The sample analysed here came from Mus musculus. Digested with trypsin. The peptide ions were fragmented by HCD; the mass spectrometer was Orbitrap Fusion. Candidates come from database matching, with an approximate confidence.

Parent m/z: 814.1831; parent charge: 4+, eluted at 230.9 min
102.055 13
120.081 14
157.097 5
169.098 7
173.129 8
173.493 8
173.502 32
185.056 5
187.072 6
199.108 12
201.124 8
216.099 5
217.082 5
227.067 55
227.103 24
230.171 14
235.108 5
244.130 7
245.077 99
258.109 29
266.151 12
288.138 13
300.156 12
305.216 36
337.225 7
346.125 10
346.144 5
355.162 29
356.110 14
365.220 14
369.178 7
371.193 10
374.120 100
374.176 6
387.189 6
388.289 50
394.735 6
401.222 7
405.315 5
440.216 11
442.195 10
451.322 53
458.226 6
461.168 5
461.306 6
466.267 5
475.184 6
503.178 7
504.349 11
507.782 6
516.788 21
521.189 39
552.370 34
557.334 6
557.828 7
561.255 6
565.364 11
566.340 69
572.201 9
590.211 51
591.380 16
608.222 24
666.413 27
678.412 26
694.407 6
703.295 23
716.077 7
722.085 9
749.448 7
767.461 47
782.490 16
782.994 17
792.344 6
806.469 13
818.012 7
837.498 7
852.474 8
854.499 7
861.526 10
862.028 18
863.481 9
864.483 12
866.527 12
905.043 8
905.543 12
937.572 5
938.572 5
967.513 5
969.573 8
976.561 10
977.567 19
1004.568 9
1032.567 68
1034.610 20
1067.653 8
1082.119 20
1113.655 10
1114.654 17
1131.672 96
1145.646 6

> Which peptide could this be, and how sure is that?
(ac)-SDEFSLADALPEQSSAK(tmtpro)PPAVTNTK(tmtpro) (confident, 99%)

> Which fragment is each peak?
451.32 = y1; 552.37 = y2; 666.41 = y3; 767.46 = y4; 866.53 = y5; 937.57 = y6; 1034.61 = y7; 1131.67 = y8; 566.34 = y8++; 782.49 = y9++; 818.01 = y10++; 861.53 = y11++; 905.04 = y12++; 1082.12 = y15++; 245.08 = b2; 374.12 = b3; 521.19 = b4; 608.22 = b5; 792.34 = b7; 749.45 = y4-H2O; 1113.66 = y8-H2O; 1114.65 = y8-NH3; 557.33 = y8-H2O++; 557.83 = y8-NH3++; 227.07 = b2-H2O; 356.11 = b3-H2O; 503.18 = b4-H2O; 590.21 = b5-H2O; 703.30 = b6-H2O; 102.06 = a1; 217.08 = a2; 346.13 = a3; 169.10 = internal PA; 173.13 = internal SL-CO; 187.07 = internal AD; 199.11 = internal PE-CO; 201.12 = internal SL; 216.10 = internal QS; 227.10 = internal PE; 235.11 = internal FS; 258.11 = internal EQ; 266.15 = internal PPA; 300.16 = internal LAD; 355.16 = internal PEQ; 365.22 = internal PPAV; 371.19 = internal LADA; 387.19 = internal SLAD; 442.20 = internal PEQS; 466.27 = internal PPAVT; 504.35 = internal AK(tmtpro); 591.38 = internal SAK(tmtpro); 678.41 = internal SSAK(tmtpro); 120.08 = imm. F; 305.22 = intact tag; 782.99 = y9++ iso1; 862.03 = y11++ iso1; 905.54 = y12++ iso1; 938.57 = y6 iso1